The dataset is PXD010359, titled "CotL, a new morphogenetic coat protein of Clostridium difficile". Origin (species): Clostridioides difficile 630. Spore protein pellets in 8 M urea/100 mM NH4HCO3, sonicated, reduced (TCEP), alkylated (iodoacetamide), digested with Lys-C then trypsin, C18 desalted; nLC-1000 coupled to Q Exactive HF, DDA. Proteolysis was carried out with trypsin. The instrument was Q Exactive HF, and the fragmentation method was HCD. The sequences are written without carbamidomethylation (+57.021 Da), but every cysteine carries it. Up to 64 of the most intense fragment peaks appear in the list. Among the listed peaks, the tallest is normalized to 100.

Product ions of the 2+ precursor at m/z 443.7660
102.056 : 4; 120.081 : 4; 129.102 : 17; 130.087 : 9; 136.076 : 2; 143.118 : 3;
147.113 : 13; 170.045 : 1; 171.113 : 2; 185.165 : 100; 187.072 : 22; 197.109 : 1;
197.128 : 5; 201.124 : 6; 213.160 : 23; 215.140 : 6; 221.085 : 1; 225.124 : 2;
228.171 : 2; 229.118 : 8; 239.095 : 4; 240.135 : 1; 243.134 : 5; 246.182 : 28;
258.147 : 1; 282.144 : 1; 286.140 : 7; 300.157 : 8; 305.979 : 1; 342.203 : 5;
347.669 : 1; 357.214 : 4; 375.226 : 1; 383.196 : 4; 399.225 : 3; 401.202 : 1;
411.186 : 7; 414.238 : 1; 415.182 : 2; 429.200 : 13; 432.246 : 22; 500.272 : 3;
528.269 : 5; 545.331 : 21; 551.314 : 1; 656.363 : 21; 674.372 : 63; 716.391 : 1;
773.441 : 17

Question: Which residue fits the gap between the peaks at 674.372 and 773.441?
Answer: A residue mass of 99.068, that of valine (V), matches the observed gap of 99.069.

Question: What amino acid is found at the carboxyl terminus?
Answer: Residue: lysine (K).

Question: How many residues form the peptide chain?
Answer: 8 residues in total.

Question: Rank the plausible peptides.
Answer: LVEIGEVK
Probability: 99%

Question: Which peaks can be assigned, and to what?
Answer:
185.165,a2
674.372,y6
246.182,y2
213.160,b2
187.072,internal GE
432.246,y4
545.331,y5
656.363,y6-H2O
773.441,y7
129.102,y1-H2O
429.200,internal EIGE
147.113,y1
130.087,y1-NH3
300.157,internal EIG
229.118,internal VE
286.140,internal GEV
201.124,internal VE-CO
215.140,internal EI-CO
342.203,b3
243.134,internal EI
102.056,imm. E
357.214,y3-H2O
399.225,internal VEIG
143.118,internal IG-CO
225.124,internal EI-H2O
228.171,y2-H2O
171.113,internal IG
375.226,y3
414.238,y4-H2O
282.144,internal EIG-H2O

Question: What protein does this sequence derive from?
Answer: Pyruvate carboxylase (pycA, Q18CA4), residues 1027 to 1034.

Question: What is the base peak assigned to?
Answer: The signal at m/z 185.165 is annotated a2: the first 2 residues (LV), charge 1+, minus CO.